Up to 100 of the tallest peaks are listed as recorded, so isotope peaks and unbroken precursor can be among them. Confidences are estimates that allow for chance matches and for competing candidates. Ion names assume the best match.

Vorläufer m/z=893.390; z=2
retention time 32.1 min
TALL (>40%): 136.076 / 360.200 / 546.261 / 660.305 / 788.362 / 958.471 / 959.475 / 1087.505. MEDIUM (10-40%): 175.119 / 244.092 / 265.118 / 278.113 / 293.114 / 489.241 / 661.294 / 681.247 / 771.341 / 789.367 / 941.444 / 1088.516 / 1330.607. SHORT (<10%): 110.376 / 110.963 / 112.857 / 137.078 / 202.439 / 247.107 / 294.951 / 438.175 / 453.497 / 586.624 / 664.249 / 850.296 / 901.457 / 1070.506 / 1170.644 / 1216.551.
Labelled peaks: 136.076 immonium Y | 137.078 immonium Y iso1 | 175.119 y1 | 244.092 internal-NE | 265.118 a2 | 278.113 internal-YN | 293.114 b2 | 360.200 y3 | 489.241 y4 | 546.261 y5 | 660.305 y6 | 681.247 b5-H2O | 771.341 y7-NH3 | 788.362 y7 | 789.367 y7 iso1 | 901.457 y8 | 941.444 y9-NH3 | 958.471 y9 | 959.475 y9 iso1 | 1087.505 y10 | 1088.516 y10 iso1 | 1216.551 y11 | 1330.607 y12
Match: EYYNEEGLQNGEGQR [firm, 99%]
Formula: C74H108N22O30; Calculated monoisotopic mass: 1784.7602 Da; Share of listed intensity explained: 89%; Backbone bonds with an ion: 12 of 14; Residues whose order the peaks leave open: E1-Y2, G13-Q14

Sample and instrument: The specimen is from Homo sapiens. Note that fragmentation was by HCD.